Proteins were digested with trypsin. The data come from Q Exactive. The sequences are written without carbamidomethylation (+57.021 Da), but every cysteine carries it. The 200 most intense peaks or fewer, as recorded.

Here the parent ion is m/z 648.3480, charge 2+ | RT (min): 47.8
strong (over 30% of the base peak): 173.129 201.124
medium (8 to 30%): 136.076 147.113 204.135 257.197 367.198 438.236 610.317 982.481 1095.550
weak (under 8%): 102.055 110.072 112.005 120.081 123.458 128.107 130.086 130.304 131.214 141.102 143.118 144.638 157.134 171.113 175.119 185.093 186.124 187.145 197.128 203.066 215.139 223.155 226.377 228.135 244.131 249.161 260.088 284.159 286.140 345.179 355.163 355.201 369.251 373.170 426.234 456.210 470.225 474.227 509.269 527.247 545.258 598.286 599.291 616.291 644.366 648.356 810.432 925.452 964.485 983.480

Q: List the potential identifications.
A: SIIGDSLTAAYGK, probability 0.99

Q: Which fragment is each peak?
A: 130.09 y1-NH3, 136.08 imm(Y), 143.12 int(IG-CO), 147.11 y1, 171.11 int(IG), 173.13 a2, 186.12 y2-H2O, 187.15 int(LT-CO), 197.13 int(LT-H2O), 201.12 b2, 203.07 int(DS), 204.14 y2, 215.14 int(LT), 244.13 int(TAA), 260.09 int(GDS), 286.14 int(IGD), 367.20 y3, 373.17 int(IGDS), 438.24 y4, 509.27 y5, 610.32 y6, 810.43 y8, 925.45 y9, 964.49 y10-H2O, 982.48 y10, 983.48 y10 M+1, 1095.55 y11

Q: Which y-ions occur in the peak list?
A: y1, y2, y3, y4, y5, y6, y8, y9, y10 and y11.

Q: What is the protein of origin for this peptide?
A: Protein-export membrane protein SecF (secF, S6A921, Treponema pedis), residues 200 to 212.